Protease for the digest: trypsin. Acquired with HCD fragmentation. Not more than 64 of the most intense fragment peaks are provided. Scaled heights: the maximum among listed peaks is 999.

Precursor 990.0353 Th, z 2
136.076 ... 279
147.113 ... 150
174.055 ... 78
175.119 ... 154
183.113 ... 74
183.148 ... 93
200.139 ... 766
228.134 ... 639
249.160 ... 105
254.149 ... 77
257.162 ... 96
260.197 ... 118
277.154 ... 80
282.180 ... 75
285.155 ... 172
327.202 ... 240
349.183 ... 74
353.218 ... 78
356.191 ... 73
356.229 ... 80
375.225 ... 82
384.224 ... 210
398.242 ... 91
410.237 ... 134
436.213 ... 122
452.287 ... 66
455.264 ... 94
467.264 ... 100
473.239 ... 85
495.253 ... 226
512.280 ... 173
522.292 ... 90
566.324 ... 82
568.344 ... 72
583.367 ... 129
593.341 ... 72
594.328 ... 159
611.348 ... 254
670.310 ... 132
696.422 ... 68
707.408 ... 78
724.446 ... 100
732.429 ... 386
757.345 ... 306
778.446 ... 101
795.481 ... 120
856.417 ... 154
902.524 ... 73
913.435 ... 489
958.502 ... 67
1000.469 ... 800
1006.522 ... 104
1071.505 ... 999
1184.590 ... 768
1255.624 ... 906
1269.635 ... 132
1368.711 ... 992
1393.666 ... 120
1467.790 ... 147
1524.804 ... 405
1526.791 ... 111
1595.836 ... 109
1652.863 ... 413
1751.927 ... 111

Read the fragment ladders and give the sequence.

The precursor, m/z 990.0353 with charge state 2+, has neutral mass 1978.056 Da.

y ladder, starting at 19.018 for water plus a proton, read from the C-terminus:
y1 175.119: +156.101 = R
y ion 349.183: +174.064 = possibly C(+71.04), or S + S
y ion 436.213: +87.030 = S
y ion 670.310: +234.097 = possibly A + Y, or F + S, or H + P (order not shown)
y ion 757.345: +87.035 = S
y ion 856.417: +99.072 = V
y ion 913.435: +57.018 = G
y ion 1000.469: +87.034 = S
y ion 1071.505: +71.036 = A
y ion 1184.590: +113.085 = L/I
y ion 1255.624: +71.034 = A
y ion 1368.711: +113.087 = L/I
y ion 1467.790: +99.079 = V
y ion 1524.804: +57.014 = G
y ion 1595.836: +71.032 = A
y ion 1652.863: +57.027 = G
y ion 1751.927: +99.064 = V
Delta mass, final y ion to intact peptide (MH+): 227.14 = possibly A + R, or L/I + N, or Q + V (order not shown)

b series | from N-terminus | start H+ (1.007):
b2 228.134: +227.127 = possibly A + R, or L/I + N, or Q + V (order not shown)
b3 327.202: +99.068 = V
b4 384.224: +57.022 = G
b5 455.264: +71.040 = A
b6 512.280: +57.016 = G
b7 611.348: +99.068 = V
b9 795.481: +184.133 = possibly A + L/I (order not shown)

These singly charged ions give only part of the sequence: {227.127}VGAGVLALASGVS{234.097}S{174.064}R. Mass does not tell L from I, so L stands for either.

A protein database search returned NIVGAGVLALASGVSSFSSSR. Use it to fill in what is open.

The gap of 227.127 is NI, calculated 227.127.
The gap of 234.097 is SF, calculated 234.100.
The gap of 174.064 is SS, calculated 174.064.
The peptide's calculated mass is 1978.048 Da.

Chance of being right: 0.99
Annotation: y1 at 175.119, a2 at 200.139, b2 at 228.134, internal VGAG at 285.155, b3 at 327.202, y3 at 349.183, a4 at 356.229, b4 at 384.224, y4 at 436.213, b5 at 455.264, b6-NH3 at 495.253, b6 at 512.280, b7-H2O at 593.341, b7-NH3 at 594.328, b7 at 611.348, y6 at 670.310, b8-NH3 at 707.408, y7 at 757.345, b9-NH3 at 778.446, b9 at 795.481, y8 at 856.417, y9 at 913.435, y10 at 1000.469, y11 at 1071.505, y12 at 1184.590, y13 at 1255.624, y14 at 1368.711, y15 at 1467.790, y16 at 1524.804, y17 at 1595.836, y18 at 1652.863, y19 at 1751.927